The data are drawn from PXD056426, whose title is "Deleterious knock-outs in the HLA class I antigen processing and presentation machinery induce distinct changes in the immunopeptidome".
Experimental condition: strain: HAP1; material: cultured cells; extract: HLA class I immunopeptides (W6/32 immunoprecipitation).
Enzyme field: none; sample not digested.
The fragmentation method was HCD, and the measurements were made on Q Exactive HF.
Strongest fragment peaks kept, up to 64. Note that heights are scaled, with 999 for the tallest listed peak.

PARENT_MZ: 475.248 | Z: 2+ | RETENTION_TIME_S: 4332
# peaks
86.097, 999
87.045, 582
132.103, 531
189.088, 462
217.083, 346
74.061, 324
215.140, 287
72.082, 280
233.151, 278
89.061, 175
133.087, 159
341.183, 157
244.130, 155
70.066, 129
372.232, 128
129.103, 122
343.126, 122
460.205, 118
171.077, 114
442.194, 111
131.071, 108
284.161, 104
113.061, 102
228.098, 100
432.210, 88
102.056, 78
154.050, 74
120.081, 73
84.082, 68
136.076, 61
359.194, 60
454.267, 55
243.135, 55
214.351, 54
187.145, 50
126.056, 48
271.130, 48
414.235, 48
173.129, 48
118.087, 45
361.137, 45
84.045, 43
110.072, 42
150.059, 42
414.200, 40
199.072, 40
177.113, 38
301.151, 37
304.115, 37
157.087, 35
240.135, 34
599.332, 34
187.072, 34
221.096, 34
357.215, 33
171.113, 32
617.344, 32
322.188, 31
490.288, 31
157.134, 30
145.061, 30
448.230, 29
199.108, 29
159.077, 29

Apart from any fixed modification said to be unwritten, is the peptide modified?
No reportable modification.

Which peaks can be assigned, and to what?
imm L/I (86.097), y1 (132.103), a2 (189.088), b2 (217.083), imm T (74.061), y2-18 (215.140), imm V (72.082), y2 (233.151), internal SGV (244.130), b4-18 (343.126), b5 (460.205), b5-18 (442.194), a5 (432.210), imm E (102.056), y4-18 (359.194), b4 (361.137), imm E-18 (84.045), b2-18 (199.072), b3 (304.115), internal SGVI (357.215), internal IG (171.113), y5 (490.288), internal SG (145.061)

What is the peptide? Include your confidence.
1) SESGVIGSTL - very high, 99%

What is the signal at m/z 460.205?
The peak at m/z 460.205 comes from b5, that is, the first 5 residues (SESGV), charge 1+.